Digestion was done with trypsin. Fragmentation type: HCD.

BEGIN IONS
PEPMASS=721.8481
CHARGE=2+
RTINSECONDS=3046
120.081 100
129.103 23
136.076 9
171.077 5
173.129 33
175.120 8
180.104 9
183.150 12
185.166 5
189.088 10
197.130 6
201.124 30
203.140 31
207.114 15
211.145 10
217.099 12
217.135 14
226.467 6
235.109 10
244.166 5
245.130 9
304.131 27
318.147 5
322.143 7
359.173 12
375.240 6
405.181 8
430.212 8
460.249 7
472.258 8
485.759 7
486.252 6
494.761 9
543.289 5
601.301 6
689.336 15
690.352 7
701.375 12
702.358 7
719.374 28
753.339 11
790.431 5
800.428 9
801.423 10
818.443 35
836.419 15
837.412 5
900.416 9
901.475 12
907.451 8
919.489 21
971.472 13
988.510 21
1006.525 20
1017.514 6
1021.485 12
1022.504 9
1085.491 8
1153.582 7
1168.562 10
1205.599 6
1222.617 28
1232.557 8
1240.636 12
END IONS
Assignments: imm F at 120.08, a2 at 183.15, int. PFN at 359.17, y7 at 753.34, b2 at 211.15, y11-CH4SO at 1168.56, y8 at 900.42, y9-CH4SO at 907.45, int. PFNA at 430.21, y1 at 175.12, y11 at 1232.56, y10 at 1085.49, b4 at 472.26, b6 at 690.35, b5 at 543.29
Peptide call: LPFNAFGTMAM[Oxidation]AR
Estimated probability: 50%
Other candidates: LPFNAFGTM[Oxidation]AMAR, probability 45%